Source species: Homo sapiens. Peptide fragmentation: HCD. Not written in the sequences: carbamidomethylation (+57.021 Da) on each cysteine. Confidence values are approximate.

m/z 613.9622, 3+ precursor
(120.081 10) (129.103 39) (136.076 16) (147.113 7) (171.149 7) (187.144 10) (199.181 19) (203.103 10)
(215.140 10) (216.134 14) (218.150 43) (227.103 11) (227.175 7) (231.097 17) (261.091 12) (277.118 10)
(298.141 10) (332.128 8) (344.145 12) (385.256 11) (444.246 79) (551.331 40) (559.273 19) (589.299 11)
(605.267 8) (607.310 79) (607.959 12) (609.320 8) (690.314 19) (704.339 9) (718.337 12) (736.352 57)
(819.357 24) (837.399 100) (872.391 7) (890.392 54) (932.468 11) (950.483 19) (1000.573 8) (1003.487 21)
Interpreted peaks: y1 at 147.11, y2 at 218.15, y4 at 444.25, y5 at 607.31, y6 at 736.35, y7 at 837.40, y8 at 950.48, b2 at 216.13, b5 at 559.27, b6 at 690.31, b7 at 819.36, b8 at 890.39, b9 at 1003.49, y1-H2O at 129.10, y5-H2O at 589.30, y6-H2O at 718.34, y8-H2O at 932.47, b8-H2O at 872.39, prec-H2O^3 at 607.96, int LT-CO at 187.14, int TE-CO at 203.10, int LT at 215.14, int PE at 227.10, int TE at 231.10, int ME at 261.09, int PEA at 298.14, int MEA at 332.13, int DDL at 344.15, immonium Y at 136.08
Top candidate: SKDDLMEALTEYPEAK (0.99)
Elemental formula: C79H126N18O30S
Monoisotopic mass: 1838.8608 Da
Mass error: +2.2 ppm
Source protein: Cyclic nucleotide-gated channel alpha-3 (CNGA3, Q16281)
Location: 580-595
Species: Homo sapiens
Residues whose order the peaks leave open: S1-K2, D3-L5, P13-E14